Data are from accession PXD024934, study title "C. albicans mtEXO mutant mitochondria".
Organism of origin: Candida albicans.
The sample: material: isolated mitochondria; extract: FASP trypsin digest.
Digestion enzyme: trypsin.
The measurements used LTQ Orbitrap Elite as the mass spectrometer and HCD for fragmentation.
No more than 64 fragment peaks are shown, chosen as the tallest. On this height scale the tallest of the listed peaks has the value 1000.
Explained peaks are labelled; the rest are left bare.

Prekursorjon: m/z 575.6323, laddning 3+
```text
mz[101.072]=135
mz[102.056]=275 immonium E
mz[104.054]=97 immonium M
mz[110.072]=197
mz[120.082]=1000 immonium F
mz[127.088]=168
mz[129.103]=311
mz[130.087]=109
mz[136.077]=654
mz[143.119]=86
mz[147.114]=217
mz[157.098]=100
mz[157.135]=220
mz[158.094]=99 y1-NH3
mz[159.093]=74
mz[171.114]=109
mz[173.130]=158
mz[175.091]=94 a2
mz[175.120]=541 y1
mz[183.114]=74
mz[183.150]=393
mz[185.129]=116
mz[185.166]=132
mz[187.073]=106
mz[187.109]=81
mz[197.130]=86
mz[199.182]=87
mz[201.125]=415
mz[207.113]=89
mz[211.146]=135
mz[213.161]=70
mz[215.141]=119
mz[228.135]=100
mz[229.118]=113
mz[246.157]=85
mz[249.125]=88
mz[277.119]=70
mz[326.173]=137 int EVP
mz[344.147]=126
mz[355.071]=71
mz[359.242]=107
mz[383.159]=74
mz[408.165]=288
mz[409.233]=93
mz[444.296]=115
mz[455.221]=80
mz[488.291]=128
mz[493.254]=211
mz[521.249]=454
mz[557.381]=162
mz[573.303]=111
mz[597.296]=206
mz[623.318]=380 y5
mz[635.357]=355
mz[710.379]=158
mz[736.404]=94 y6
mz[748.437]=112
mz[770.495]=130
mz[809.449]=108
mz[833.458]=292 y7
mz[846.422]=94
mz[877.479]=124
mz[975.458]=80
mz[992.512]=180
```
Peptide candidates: {"AMGFTVGEVPISFVDR": "fairly confident, 90%"}
PTMs: none
Elemental formula: C78H121N19O23S
Monoisotopic mass: 1723.8603 Da
Precursor error: +8.5 ppm
Matched intensity: 26%
Bond coverage: 4 of 15
From protein: Dolichol-phosphate mannosyltransferase subunit 1 (DPM1, A0A1D8PEA2)
Order taken from the database: A1-V9, S12-D15